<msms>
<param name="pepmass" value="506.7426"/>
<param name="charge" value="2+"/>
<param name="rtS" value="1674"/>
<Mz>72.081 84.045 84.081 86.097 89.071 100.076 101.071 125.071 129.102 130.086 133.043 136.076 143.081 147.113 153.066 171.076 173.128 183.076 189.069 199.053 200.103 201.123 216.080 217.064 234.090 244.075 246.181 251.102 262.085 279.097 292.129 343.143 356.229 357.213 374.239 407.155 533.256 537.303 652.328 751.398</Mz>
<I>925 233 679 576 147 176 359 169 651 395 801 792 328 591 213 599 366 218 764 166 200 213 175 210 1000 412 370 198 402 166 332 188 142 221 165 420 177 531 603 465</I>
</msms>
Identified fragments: 147.113 = y1, 246.181 = y2, 374.239 = y3, 537.303 = y4, 652.328 = y5, 751.398 = y6, 262.085 = b2, 129.102 = y1-H2O, 130.086 = y1-NH3, 356.229 = y3-H2O, 357.213 = y3-NH3, 244.075 = b2-H2O, 343.143 = b3-H2O, 133.043 = a1, 234.090 = a2, 173.128 = TV-CO internal, 201.123 = TV internal, 251.102 = DY-CO internal, 279.097 = DY internal, 292.129 = YQ internal, 407.155 = DYQ internal, 72.081 = immonium V, 84.045 = immonium Q-NH3, 84.081 = immonium K-NH3, 101.071 = immonium Q, 136.076 = immonium Y
Proposed sequence: C[+57.0215]TVDYQVK - 0.99
PTMs: carbamidomethylation on C1
Theoretical neutral mass: 1011.4695 Da
Error: +1.1 ppm
Explained intensity: 74%
Bonds covered: 6 of 7
Protein match: Carboxymethylenebutenolidase homolog (CMBL, A0A671XEN8)
Residues: 198-205
Organism: Sparus aurata
Stretches of unproven order: C1-T2

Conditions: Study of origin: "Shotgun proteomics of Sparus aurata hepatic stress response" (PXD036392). Sample source (organism): Sparus aurata. The proteins underwent trypsin digestion. MS/MS acquired on Q Exactive.